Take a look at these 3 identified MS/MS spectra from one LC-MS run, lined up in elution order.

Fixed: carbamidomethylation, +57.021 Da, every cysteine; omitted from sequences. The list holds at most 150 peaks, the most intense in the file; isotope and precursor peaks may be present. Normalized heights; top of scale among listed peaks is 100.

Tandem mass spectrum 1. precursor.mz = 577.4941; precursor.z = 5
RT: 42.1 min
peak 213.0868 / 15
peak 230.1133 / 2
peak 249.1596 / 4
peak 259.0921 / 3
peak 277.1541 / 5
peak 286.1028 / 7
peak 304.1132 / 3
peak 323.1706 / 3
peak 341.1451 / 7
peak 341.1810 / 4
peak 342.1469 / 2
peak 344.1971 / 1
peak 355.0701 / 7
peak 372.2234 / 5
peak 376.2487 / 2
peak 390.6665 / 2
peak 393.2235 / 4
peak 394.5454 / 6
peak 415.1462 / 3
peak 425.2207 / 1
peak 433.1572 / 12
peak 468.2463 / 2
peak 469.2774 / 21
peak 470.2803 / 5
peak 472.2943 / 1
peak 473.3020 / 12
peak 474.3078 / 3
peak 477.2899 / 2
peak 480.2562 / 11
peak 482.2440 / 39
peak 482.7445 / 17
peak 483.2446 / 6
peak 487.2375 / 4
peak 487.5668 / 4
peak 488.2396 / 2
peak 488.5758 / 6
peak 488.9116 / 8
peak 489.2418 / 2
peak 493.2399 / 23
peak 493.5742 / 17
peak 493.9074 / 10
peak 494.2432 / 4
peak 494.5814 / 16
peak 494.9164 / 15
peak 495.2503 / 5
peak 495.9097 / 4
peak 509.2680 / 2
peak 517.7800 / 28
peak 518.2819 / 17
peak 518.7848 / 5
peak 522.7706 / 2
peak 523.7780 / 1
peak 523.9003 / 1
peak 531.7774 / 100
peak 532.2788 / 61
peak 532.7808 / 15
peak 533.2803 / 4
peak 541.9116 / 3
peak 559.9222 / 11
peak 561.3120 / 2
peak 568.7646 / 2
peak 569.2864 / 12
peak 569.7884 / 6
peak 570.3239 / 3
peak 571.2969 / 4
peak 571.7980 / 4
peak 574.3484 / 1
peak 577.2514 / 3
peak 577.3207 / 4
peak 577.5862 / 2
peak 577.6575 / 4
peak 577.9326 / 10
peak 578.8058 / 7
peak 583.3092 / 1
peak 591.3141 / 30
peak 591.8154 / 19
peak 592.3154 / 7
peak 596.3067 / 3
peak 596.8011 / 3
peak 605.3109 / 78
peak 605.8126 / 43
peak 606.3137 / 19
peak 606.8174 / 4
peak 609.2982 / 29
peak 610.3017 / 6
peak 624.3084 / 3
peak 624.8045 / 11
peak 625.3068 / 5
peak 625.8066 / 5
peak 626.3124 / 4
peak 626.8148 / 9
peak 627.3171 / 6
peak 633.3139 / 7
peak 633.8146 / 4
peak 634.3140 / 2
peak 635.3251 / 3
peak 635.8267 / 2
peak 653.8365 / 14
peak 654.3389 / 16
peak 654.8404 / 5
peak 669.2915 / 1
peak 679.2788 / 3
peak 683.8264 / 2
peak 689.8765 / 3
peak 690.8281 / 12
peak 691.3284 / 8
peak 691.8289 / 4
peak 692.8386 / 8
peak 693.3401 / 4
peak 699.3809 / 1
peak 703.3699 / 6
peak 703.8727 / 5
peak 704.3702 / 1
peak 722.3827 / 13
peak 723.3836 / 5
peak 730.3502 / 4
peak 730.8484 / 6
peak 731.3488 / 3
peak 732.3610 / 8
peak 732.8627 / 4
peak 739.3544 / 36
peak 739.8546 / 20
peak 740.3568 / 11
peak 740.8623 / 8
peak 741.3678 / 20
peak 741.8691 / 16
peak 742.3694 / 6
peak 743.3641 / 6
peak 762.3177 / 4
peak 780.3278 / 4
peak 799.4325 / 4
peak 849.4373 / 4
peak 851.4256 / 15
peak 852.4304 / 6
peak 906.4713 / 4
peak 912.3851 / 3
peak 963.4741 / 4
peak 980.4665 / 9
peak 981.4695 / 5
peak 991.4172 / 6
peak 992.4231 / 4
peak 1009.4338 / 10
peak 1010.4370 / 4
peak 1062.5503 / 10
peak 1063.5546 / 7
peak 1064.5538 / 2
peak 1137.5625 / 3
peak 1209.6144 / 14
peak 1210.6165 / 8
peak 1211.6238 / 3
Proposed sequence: YLIHNHANVFPVPDQGGSHTQTPPQK at M+1, probability 0.90
Calculated mass: 2881.4260 Da
Cleavages seen: 14 of 25
Protein: Methylcytosine dioxygenase TET2 (TET2, Q6N021)
Peak annotations: 531.7774 = b9++ | 605.3109 = b10++ | 532.2788 = b9++ isotope | 605.8126 = b10++ isotope | 482.2440 = b8++ | 739.3544 = y14++ | 493.2399 = y14+++ | 469.2774 = y4 | 739.8546 = y14++ isotope | 606.3137 = b10++ 2nd isotope | 482.7445 = b8++ isotope | 493.5742 = y14+++ isotope | 654.3389 = b11++ isotope | 213.0868 = internal PD | 532.7808 = b9++ 2nd isotope | 1209.6144 = b10 | 653.8365 = b11++ | 690.8281 = y13++ | 569.2864 = y11++ | 624.8045 = y12-NH3++ | 740.3568 = y14++ 2nd isotope | 1062.5503 = b9 | 493.9074 = y14+++ 2nd isotope | 740.8623 = y14++ 3rd isotope | 1210.6165 = b10 isotope | 691.3284 = y13++ isotope | 633.3139 = y12++ | 341.1451 = internal PDQ | 1063.5546 = b9 isotope | 703.3699 = b12++ | 730.8484 = y14-NH3++ | 569.7884 = y11++ isotope | 483.2446 = b8++ 2nd isotope | 654.8404 = b11++ 2nd isotope | 625.8066 = y12-NH3++ 2nd isotope | 625.3068 = y12-NH3++ isotope | 470.2803 = y4 isotope | 277.1541 = b2 | 703.8727 = b12++ isotope | 372.2234 = y3 | 533.2803 = b9++ 3rd isotope | 691.8289 = y13++ 2nd isotope | 799.4325 = y7 | 633.8146 = y12++ isotope | 963.4741 = b8 | 341.1810 = y6-NH3++ | 730.3502 = y14-H2O++ | 849.4373 = b7 | 494.2432 = y14+++ 3rd isotope | 606.8174 = b10++ 3rd isotope | 626.3124 = y12-NH3++ 3rd isotope | 249.1596 = a2 | 1137.5625 = y11 | 731.3488 = y14-NH3++ isotope | 624.3084 = b5-NH3 | 1211.6238 = b10 2nd isotope | 570.3239 = y5 | 596.8011 = b10-NH3++ | 596.3067 = b10-H2O++ | 323.1706 = internal PPQ | 230.1133 = internal TQ | 634.3140 = y12++ 2nd isotope | 522.7706 = b9-H2O++ | 342.1469 = internal PDQ isotope | 1064.5538 = b9 2nd isotope | 344.1971 = internal VFP | 425.2207 = b7++ | 704.3702 = b12++ 2nd isotope

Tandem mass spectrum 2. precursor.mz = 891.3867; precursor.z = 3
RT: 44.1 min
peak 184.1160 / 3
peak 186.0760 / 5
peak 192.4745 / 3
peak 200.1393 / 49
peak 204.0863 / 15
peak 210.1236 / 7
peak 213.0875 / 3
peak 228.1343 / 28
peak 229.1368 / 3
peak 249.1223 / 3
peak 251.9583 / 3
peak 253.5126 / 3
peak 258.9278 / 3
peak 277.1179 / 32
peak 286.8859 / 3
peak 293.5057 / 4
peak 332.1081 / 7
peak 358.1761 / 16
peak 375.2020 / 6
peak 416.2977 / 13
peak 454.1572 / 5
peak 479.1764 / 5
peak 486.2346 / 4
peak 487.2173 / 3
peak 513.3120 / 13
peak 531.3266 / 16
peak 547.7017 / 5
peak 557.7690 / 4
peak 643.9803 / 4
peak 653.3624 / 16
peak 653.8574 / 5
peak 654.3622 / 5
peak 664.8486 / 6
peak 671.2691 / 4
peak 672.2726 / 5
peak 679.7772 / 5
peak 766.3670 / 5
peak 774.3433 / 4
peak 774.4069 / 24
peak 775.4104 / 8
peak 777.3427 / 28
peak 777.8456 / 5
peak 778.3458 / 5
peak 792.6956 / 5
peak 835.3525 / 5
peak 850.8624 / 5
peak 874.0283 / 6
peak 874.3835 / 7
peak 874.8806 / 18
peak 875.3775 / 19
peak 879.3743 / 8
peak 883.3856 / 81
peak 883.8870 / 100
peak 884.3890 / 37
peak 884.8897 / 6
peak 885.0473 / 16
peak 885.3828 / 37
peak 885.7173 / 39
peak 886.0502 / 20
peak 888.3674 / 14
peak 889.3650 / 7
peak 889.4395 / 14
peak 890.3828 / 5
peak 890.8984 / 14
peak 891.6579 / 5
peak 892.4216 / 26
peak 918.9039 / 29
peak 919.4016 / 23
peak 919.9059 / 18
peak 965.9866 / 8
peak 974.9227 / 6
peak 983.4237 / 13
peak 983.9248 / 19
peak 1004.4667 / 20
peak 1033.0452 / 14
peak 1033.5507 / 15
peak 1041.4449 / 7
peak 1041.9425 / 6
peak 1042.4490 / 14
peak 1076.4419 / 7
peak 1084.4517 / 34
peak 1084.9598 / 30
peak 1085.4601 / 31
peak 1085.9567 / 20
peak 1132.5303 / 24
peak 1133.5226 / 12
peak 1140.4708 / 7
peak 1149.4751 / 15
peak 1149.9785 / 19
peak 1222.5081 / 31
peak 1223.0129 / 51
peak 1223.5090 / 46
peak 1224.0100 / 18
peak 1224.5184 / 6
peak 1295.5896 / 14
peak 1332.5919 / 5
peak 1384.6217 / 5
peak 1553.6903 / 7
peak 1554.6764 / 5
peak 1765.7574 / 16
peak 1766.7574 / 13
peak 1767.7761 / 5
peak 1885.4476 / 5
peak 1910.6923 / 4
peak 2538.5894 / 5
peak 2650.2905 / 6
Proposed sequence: QVFESDEAPDGNSYQDDQDDLKR at M+1, probability 0.90
Calculated mass: 2670.1318 Da
Cleavages seen: 14 of 22
Protein: Dedicator of cytokinesis protein 7 (DOCK7, Q96N67)
Peak annotations: 883.8870 = y15++ isotope | 883.3856 = y15++ | 1223.0129 = y21++ isotope | 200.1393 = a2 | 1223.5090 = y21++ 2nd isotope | 885.7173 = precursor-H2O+++ 2nd isotope | 884.3890 = y15++ 2nd isotope | 885.3828 = precursor-H2O+++ isotope | 1084.4517 = y19++ | 277.1179 = internal FE | 1222.5081 = y21++ | 1085.4601 = y19++ 2nd isotope | 1084.9598 = y19++ isotope | 918.9039 = y16++ | 228.1343 = b2 | 777.3427 = y13++ | 774.4069 = y6 | 1132.5303 = y9 | 919.4016 = y16++ isotope | 1004.4667 = y8 | 1085.9567 = y19++ 3rd isotope | 886.0502 = precursor-H2O+++ 3rd isotope | 875.3775 = y15-NH3++ isotope | 983.9248 = y17++ isotope | 919.9059 = y16++ 2nd isotope | 874.8806 = y15-NH3++ | 1224.0100 = y21++ 3rd isotope | 885.0473 = precursor-H2O+++ | 358.1761 = b3-NH3 | 531.3266 = y4 | 1765.7574 = y15 | 889.4395 = y7 | 1295.5896 = y10 | 888.3674 = b8-H2O | 983.4237 = y17++ | 416.2977 = y3 | 513.3120 = y4-H2O | 1766.7574 = y15 isotope | 775.4104 = y6 isotope | 210.1236 = b2-H2O | 1140.4708 = y20-NH3++ | 889.3650 = b8-H2O isotope | 1553.6903 = y13 | 332.1081 = internal ESD | 874.3835 = y15-H2O++ | 974.9227 = y17-NH3++ | 884.8897 = y15++ 3rd isotope | 375.2020 = b3 | 778.3458 = y13++ 2nd isotope | 835.3525 = b7 | 777.8456 = y13++ isotope | 479.1764 = internal FESD | 486.2346 = b4-H2O | 557.7690 = y9-H2O++ | 487.2173 = b4-NH3 | 249.1223 = internal FE-CO | 213.0875 = internal PD | 229.1368 = b2 isotope

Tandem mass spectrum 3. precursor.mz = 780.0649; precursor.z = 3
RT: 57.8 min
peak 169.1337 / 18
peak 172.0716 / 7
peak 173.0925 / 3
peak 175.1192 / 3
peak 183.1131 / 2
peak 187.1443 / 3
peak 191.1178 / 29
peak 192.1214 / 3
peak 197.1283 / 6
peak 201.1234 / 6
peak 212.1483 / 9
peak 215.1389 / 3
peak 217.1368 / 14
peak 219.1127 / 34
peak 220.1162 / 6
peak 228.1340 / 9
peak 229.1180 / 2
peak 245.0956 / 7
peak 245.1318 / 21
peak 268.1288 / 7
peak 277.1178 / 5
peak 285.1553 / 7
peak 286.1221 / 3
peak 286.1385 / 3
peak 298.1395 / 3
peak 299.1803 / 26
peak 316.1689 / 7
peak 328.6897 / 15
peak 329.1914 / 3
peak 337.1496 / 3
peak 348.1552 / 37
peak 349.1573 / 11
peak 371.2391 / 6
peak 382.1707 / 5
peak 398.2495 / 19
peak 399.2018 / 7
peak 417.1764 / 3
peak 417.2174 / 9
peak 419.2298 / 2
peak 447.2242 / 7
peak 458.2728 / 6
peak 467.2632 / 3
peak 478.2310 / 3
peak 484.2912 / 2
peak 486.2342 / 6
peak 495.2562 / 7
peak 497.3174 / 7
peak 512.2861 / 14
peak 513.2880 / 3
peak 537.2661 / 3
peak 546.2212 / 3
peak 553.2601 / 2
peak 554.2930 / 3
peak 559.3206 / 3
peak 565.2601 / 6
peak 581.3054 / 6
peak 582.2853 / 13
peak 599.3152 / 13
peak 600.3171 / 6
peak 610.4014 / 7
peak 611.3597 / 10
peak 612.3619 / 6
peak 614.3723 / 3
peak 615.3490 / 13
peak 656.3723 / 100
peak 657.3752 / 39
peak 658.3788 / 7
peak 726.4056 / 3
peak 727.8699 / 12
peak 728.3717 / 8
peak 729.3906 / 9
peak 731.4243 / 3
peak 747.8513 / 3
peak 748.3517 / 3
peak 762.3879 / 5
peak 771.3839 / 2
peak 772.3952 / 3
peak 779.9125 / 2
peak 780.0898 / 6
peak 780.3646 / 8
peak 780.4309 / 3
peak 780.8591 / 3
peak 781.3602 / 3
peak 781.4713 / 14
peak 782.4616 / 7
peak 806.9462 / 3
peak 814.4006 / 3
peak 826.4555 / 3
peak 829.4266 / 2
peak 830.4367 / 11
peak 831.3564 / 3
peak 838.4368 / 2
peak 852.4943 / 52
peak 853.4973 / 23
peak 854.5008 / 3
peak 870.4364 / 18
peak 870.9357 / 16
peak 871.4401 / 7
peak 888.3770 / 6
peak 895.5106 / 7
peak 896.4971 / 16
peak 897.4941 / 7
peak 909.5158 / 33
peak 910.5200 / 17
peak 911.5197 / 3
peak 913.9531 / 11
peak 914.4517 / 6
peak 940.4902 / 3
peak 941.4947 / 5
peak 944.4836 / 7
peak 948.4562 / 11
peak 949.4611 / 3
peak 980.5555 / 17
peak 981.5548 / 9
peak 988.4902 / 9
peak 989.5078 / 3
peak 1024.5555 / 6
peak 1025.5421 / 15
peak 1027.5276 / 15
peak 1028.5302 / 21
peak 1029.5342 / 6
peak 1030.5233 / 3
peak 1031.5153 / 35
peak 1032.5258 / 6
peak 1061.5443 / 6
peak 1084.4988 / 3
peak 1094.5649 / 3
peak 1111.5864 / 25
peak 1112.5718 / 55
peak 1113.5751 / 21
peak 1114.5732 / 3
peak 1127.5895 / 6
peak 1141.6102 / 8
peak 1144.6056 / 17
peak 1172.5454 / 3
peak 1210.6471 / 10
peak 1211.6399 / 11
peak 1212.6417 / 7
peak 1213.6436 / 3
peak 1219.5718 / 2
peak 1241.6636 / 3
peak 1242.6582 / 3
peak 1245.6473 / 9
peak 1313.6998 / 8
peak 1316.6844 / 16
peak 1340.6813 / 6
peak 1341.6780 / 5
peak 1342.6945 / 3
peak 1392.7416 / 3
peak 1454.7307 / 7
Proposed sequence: GNLNLSPTSPETM(+15.99)AGPVPTSPVR, probability 0.99
Calculated mass: 2337.1635 Da
Cleavages seen: 16 of 22
Protein: Intermembrane lipid transfer protein VPS13B (VPS13B, Q7Z7G8)
Peak annotations: 656.3723 = y6 | 852.4943 = y8 | 657.3752 = y6 isotope | 909.5158 = y9 | 853.4973 = y8 isotope | 870.4364 = y17++ | 910.5200 = y9 isotope | 980.5555 = y10 | 870.9357 = y17++ isotope | 328.6897 = y6++ | 512.2861 = b5 | 582.2853 = b6-NH3 | 599.3152 = b6 | 727.8699 = y14++ | 913.9531 = y18++ | 981.5548 = y10 isotope | 728.3717 = y14++ isotope | 658.3788 = y6 2nd isotope | 399.2018 = b4 | 285.1553 = b3 | 1454.7307 = y14 | 495.2562 = b5-NH3 | 268.1288 = b3-NH3 | 172.0716 = b2 | 871.4401 = y17++ 2nd isotope | 371.2391 = y3 | 914.4517 = y18++ isotope | 458.2728 = y4 | 581.3054 = b6-H2O | 600.3171 = b6 isotope | 1127.5895 = y11 | 382.1707 = b4-NH3 | 762.3879 = y15-H2O++ | 546.2212 = internal PETM(+15.99)A | 329.1914 = y6++ isotope | 513.2880 = b5 isotope | 854.5008 = y8 2nd isotope | 286.1385 = internal SPT | 911.5197 = y9 2nd isotope | 175.1192 = y1 | 559.3206 = y5 | 484.2912 = a5 | 838.4368 = y17-CH4SO++ | 771.3839 = y15++

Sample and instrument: The sample derives from Homo sapiens. SILAC-labelled A549 cells stimulated with TNF-alpha; tryptic digests enriched for phosphopeptides (TiO2) or diGly peptides (anti-K-GG, SCX fractions); FLAG-TNF receptor complex pull-downs separated by SDS-PAGE with in-gel digestion; LC-MS/MS on Q Exactive. The sample: strain: A549; material: cells; treatment: TNF-alpha; extract: FLAG-TNF receptor complex pull-down, in-gel digestion; method: SILAC labelling; fraction: 1. For digestion, trypsin was used. Tandem mass spectra were obtained by HCD.